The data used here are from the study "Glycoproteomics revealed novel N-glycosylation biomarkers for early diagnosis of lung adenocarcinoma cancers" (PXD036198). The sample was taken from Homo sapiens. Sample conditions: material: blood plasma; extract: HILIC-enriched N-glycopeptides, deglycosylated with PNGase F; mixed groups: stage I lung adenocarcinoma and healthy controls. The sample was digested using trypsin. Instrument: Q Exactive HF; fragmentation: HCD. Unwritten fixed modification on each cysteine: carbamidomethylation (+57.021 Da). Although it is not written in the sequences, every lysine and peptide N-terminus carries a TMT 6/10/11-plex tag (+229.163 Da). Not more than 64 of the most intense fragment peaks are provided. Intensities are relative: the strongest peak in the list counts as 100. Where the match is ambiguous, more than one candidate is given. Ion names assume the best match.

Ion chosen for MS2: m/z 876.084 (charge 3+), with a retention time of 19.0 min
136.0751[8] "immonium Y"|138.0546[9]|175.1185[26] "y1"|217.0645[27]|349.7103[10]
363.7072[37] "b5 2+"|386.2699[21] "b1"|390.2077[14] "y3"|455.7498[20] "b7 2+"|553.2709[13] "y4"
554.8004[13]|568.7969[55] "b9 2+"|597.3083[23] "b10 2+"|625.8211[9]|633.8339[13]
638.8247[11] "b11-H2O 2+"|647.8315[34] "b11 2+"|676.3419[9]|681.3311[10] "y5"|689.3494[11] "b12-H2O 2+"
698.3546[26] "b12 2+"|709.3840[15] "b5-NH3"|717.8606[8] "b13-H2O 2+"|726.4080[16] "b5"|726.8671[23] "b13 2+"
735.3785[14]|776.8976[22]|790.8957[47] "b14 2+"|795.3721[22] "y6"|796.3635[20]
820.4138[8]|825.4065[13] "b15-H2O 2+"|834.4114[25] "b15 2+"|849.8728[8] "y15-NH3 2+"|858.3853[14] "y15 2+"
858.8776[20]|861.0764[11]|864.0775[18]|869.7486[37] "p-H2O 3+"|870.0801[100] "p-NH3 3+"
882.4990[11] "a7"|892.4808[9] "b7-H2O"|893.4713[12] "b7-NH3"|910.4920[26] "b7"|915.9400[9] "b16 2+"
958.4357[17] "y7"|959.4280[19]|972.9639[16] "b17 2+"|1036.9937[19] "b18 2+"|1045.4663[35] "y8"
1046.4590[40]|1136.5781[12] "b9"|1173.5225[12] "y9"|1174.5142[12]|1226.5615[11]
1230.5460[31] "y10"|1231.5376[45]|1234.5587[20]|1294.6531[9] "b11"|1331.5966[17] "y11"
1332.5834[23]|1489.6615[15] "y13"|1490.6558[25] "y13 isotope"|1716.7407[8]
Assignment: RPGGEPSPEGTTGQSYNQYSQR picked at isotope +1, 0.90
Modified residues: only the fixed ones
Formula: C107[13C]4H170N33[15N]O40
Theoretical neutral mass: 2624.2418 Da
Matched intensity: 71%
Protein: Fibronectin (FN1, P02751)
Residues: 2426-2447
Organism: Homo sapiens
Measured neutral mass: 2625.230 Da (M+1 peak)
Residues the ladder does not order: P2-E5, P6-S7, P8-E9, S20-Q21